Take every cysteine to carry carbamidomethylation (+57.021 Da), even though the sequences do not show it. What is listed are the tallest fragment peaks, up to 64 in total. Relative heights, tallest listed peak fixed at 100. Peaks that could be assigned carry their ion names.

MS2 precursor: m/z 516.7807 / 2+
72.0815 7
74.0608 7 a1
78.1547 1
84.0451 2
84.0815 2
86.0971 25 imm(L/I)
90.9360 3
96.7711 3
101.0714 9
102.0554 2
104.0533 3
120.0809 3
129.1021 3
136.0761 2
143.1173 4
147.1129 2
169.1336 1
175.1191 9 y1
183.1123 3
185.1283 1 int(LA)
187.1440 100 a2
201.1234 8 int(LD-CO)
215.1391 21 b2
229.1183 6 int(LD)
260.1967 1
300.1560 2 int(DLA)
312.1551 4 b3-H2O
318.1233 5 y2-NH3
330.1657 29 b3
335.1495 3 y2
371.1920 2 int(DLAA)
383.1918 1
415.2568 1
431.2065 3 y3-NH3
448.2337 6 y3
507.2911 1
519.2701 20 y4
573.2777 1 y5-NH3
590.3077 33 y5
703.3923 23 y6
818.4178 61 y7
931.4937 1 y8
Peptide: TLDLAALCR (high, 99%)
Modified residues: only the fixed ones | Elemental formula: C43H77N13O14S | Intensity explained: 87% | Backbone bonds with an ion: 8 of 8 | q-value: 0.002 | Precursor neutral mass: 1031.547 Da | Termini: one end was not made by the enzyme

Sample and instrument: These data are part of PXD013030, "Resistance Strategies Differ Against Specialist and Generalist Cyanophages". Recorded for this sample: organism: Synechococcus; treatment: cyanophage infection. Protease for the digest: trypsin. Instrument and fragmentation method: Q Exactive, HCD.